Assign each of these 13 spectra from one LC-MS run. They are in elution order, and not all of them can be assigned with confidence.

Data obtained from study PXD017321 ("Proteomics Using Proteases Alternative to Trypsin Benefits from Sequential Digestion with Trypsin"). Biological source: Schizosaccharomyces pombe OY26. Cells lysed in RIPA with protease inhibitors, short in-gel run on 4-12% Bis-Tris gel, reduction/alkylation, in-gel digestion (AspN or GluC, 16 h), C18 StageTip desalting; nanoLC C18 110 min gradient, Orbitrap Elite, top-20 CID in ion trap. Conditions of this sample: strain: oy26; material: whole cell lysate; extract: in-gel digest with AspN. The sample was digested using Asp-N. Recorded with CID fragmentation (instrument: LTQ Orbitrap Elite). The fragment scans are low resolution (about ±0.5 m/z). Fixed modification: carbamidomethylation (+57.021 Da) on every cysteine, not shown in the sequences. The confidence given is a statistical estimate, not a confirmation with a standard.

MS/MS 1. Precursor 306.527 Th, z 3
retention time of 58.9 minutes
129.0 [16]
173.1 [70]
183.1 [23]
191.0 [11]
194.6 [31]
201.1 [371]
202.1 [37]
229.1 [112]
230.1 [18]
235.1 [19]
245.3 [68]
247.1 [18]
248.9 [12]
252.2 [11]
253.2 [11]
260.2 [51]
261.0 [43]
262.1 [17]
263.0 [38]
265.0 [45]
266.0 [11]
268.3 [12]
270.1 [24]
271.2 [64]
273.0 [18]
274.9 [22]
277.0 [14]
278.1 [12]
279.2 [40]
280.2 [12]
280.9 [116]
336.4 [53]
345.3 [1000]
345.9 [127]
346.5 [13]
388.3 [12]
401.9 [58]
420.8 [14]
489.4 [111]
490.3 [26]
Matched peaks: {"345.3": "y6++", "201.1": "a2", "229.1": "b2", "489.4": "y4", "245.3": "y4++", "401.9": "y7++", "260.2": "y2", "490.3": "y4 M+1"}
Candidates, best first:
* DLSITKLK: 0.99
Molecular formula: C41H76N10O13 | Share of listed intensity explained: 65% | From protein: Probable arginine--tRNA ligase, cytoplasmic (mrs1, O74781) | Order not fixed by the main ion series: S3-I4, T5-K6, L7-K8

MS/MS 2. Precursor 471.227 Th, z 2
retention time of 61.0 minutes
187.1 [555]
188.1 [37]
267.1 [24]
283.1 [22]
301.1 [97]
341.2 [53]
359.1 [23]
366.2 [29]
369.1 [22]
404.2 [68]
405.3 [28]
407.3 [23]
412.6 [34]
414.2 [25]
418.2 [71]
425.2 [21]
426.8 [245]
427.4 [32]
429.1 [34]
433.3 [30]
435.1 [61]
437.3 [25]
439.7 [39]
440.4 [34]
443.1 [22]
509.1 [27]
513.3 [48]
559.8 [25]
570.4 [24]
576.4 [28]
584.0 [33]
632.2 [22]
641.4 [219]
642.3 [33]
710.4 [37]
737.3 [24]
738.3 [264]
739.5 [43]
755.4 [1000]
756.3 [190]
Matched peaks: {"755.4": "b7", "187.1": "y2", "738.3": "b7-NH3", "426.8": "b8++", "641.4": "b6", "756.3": "b7 M+1", "301.1": "y3", "513.3": "b4", "739.5": "b7-NH3 M+1", "642.3": "b6 M+1", "366.2": "b3", "576.4": "y6", "570.4": "b5", "737.3": "b7-H2O"}
Candidates, best first:
* DHIFGANPA: 0.99
Molecular formula: C42H60N12O13 | Share of listed intensity explained: 76% | From protein: Hsp70 nucleotide exchange factor fes1 (fes1, O43030) | Order not fixed by the main ion series: D1-I3

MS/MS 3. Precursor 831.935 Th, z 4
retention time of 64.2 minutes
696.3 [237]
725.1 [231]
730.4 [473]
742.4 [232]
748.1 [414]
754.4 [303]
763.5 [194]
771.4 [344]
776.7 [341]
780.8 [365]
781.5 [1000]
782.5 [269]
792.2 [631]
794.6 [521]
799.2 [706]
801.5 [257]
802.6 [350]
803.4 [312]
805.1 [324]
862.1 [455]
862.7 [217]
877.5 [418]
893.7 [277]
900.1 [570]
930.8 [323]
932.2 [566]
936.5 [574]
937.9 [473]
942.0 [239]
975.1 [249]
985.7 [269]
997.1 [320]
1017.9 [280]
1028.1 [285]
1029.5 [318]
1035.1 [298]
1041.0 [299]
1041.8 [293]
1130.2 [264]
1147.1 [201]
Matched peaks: {"799.2": "b7", "862.1": "y21+++", "997.1": "b16++", "1041.0": "b26+++", "1028.1": "y25+++", "742.4": "b6"}
Candidates, best first:
* DQEKQIGNENYKKRNFPVAIEQYKKAW: 0.90
Molecular formula: C150H230N42O44 | Share of listed intensity explained: 16% | From protein: Heat shock protein sti1 homolog (sti1, Q9USI5) | Order not fixed by the main ion series: D1-Q2, E3-I6, N8-F16, P17-A26

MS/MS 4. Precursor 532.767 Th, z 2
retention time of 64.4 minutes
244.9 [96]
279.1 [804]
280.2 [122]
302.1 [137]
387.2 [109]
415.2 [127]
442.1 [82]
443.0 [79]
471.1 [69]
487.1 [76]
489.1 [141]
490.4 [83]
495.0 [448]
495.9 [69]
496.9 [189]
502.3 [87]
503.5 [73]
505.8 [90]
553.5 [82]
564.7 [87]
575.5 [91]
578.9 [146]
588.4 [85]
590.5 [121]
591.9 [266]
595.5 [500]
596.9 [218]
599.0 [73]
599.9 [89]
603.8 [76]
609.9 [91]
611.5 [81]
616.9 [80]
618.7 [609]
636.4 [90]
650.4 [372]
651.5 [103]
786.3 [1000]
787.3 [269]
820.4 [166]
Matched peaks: {"786.3": "b8", "279.1": "y2", "650.4": "y6", "787.3": "b8 M+1", "820.4": "y8", "302.1": "b3", "415.2": "b4", "387.2": "a4", "651.5": "y6 M+1", "244.9": "b2", "502.3": "b5"}
Candidates, best first:
* DEGISKGVPY: 0.99
Molecular formula: C47H73N11O17 | Share of listed intensity explained: 43% | From protein: tRNA threonylcarbamoyladenosine dehydratase (tcd1, O13861) | Order not fixed by the main ion series: D1-E2, K6-V8, P9-Y10

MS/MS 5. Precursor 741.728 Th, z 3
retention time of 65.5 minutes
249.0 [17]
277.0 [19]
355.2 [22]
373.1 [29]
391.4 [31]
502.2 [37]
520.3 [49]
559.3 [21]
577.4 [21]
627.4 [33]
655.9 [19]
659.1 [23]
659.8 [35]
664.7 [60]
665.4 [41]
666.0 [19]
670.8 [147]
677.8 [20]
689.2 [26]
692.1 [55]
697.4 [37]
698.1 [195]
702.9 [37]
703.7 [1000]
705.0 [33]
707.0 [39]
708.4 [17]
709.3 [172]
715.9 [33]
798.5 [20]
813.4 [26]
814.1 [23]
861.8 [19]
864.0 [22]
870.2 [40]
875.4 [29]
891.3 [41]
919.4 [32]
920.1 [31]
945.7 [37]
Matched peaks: {"703.7": "y17+++", "870.2": "y14++", "919.4": "y15++", "813.4": "y13++"}
Candidates, best first:
* DNRVINYLARTYNRKNNV: 0.90
Molecular formula: C95H155N33O29 | Share of listed intensity explained: 42% | From protein: Endoplasmic reticulum chaperone BiP (bip1, P36604) | Order not fixed by the main ion series: N2-R3, N6-V18

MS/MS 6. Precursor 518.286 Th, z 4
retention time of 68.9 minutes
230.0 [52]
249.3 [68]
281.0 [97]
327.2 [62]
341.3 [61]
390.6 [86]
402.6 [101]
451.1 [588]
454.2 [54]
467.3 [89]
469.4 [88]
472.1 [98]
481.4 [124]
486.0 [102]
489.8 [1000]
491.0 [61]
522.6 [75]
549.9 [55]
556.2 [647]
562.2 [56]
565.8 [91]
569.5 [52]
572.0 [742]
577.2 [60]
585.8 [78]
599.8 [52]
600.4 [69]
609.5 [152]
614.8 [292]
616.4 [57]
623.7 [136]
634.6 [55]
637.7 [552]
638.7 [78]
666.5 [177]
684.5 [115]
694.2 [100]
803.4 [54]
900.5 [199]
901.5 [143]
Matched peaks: {"572.0": "y14+++", "556.2": "y9++ or b5", "451.1": "y7++", "637.7": "y10++", "614.8": "y15+++", "900.5": "y7", "666.5": "y5", "901.5": "y7 M+1", "684.5": "b6", "402.6": "y6++", "694.2": "y11++ or b12-H2O++", "472.1": "b8-H2O++", "469.4": "b12+++", "585.8": "b10++", "634.6": "b11++", "803.4": "y6", "230.0": "b2"}
Candidates, best first:
* DNKPTKIYPLPHCFIVK: 0.99
Molecular formula: C97H152N24O24S | Share of listed intensity explained: 60% | From protein: Succinate dehydrogenase [ubiquinone] iron-sulfur subunit, mitochondrial (sdh2, P21911) | Order not fixed by the main ion series: D1-N2, P4-K6, Y8-L10, C13-K17

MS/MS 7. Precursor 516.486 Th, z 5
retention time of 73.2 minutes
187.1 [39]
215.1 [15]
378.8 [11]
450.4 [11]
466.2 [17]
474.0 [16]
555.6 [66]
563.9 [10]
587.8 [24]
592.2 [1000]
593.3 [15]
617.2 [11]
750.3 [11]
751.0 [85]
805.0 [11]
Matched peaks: {"592.2": "b10++", "187.1": "a2"}
Candidates, best first:
* DVFAKVEQEHPWVKETKLVAKP: 0.60

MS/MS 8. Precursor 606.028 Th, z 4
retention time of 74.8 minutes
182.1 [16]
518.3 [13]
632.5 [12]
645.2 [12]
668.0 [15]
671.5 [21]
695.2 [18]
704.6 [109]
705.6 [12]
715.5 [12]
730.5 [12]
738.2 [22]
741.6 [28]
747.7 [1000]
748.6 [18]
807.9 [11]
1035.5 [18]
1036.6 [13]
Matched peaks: {"747.7": "b19+++", "704.6": "b18+++", "671.5": "b17+++"}
Candidates, best first:
* GLEHLEEFSYPKEHGEEVEY: 0.90
Molecular formula: C109H153N25O38 | Share of listed intensity explained: 83% | From protein: Ribonucleoside-diphosphate reductase small chain (suc22, P36603) | Order not fixed by the main ion series: G1-E17

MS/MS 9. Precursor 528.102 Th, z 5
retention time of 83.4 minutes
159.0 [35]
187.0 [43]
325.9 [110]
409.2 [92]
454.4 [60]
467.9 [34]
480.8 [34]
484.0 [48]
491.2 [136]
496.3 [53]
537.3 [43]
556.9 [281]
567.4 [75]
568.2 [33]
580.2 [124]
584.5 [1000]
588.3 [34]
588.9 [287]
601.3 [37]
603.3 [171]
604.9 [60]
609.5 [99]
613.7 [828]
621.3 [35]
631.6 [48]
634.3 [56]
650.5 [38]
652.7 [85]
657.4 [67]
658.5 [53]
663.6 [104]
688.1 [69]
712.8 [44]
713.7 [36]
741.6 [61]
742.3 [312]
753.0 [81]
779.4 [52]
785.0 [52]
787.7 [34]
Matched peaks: {"603.3": "y10++", "325.9": "y5++", "409.2": "y3", "652.7": "y11++", "688.1": "y12++", "454.4": "y7++", "779.4": "y6", "187.0": "b2", "537.3": "y4", "650.5": "y5", "159.0": "a2"}
Candidates, best first:
* DAVQSFQKTKEAVALLKEIKAYR: 0.99
Molecular formula: C119H198N32O35 | Share of listed intensity explained: 16% | Order not fixed by the main ion series: D1-A2, V3-E11, A14-L16, A21-R23

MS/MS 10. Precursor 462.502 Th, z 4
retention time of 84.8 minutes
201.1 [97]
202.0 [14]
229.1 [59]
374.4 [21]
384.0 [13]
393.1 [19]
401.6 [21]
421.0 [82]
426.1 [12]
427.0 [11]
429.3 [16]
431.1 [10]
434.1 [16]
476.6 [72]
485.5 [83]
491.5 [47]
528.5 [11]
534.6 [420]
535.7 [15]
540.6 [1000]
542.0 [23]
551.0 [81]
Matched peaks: {"540.6": "y13+++", "201.1": "a2", "485.5": "y8++", "421.0": "y7++", "551.0": "y9++", "229.1": "b2", "491.5": "y12+++", "542.0": "y9-H2O++", "401.6": "y10+++", "374.4": "b6++"}
Candidates, best first:
* DLFRNTMEPVEKVLR: 0.90
Molecular formula: C81H135N23O24S | Share of listed intensity explained: 71% | From protein: Probable heat shock protein ssa1 (ssa1, Q10265) | Order not fixed by the main ion series: D1-L2, R4-N5, P9-R15

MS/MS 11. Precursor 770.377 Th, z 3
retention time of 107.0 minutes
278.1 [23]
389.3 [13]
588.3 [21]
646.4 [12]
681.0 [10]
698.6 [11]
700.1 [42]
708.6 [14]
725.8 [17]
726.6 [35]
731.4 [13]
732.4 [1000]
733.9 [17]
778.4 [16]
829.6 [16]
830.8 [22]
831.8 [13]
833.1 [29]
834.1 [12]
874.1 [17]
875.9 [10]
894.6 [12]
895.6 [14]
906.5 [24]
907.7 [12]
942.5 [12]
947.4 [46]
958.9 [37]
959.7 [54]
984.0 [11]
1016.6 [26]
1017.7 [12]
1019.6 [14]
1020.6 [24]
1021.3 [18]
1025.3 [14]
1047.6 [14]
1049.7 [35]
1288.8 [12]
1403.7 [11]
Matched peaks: {"732.4": "y18+++", "947.4": "y15++", "833.1": "y13++", "906.5": "y7", "1020.6": "y16++", "278.1": "y2", "830.8": "b14++", "907.7": "y7 M+1", "1403.7": "b12"}
Candidates, best first:
* DPGFIDRTMEQLKEIEEMK: 0.90
Molecular formula: C99H161N25O34S2 | Share of listed intensity explained: 67% | From protein: CUB1 family protein C30C2.08 (SPAC30C2.08, Q9P6K3) | Order not fixed by the main ion series: P2-G3, I5-D6, R7-L12, K13-E14, I15-E17, M18-K19

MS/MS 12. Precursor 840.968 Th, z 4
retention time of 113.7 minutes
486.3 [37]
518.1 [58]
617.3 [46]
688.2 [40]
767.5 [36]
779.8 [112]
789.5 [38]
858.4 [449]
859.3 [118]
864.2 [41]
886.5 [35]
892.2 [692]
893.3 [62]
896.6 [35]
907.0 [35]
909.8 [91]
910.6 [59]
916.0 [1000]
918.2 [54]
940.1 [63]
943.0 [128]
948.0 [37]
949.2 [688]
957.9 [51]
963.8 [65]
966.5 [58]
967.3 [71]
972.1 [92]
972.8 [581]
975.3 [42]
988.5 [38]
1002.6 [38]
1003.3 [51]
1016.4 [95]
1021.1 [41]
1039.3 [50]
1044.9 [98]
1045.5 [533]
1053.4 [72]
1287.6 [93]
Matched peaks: {"916.0": "y27+++", "892.2": "y26+++", "858.4": "y25+++", "1044.9": "y31+++ or y20-NH3++", "1016.4": "y30+++", "909.8": "y27-H2O+++", "1053.4": "y20++", "518.1": "b5", "617.3": "b6", "688.2": "b7", "789.5": "b8", "886.5": "b9"}
Candidates, best first:
* DISMAVATPSGLITPVIRNTHALGLAEISTLAK: 0.90
Molecular formula: C148H254N40O46S | Share of listed intensity explained: 45% | From protein: Dihydrolipoyllysine-residue acetyltransferase component of pyruvate dehydrogenase complex, mitochondrial (lat1, O59816) | Order not fixed by the main ion series: D1-S3, M4-A5, S10-I13, T14-K33

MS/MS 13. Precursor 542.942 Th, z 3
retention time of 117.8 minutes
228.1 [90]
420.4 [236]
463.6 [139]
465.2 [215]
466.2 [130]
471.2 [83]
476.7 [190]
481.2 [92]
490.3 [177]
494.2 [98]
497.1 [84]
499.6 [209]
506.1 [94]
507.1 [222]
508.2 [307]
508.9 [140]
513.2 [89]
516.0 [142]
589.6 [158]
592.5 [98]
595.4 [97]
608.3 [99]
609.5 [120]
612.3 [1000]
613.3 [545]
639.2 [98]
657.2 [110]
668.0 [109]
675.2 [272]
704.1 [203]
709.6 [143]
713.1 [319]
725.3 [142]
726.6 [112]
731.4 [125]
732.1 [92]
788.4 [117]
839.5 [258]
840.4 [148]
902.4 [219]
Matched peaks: {"612.3": "y5", "713.1": "y13++", "508.2": "b10++", "675.2": "b7", "839.5": "y7", "420.4": "y7++", "902.4": "b9", "465.2": "y4", "476.7": "y8++", "840.4": "y7 M+1", "725.3": "y6", "731.4": "b14++", "788.4": "b8"}
Candidates, best first:
* DSSTNGLINLFKNGF: 0.99
Molecular formula: C72H111N19O24 | Share of listed intensity explained: 48% | From protein: Glucose-6-phosphate isomerase (pgi1, P78917) | Order not fixed by the main ion series: D1-S2, S3-L7, K12-G14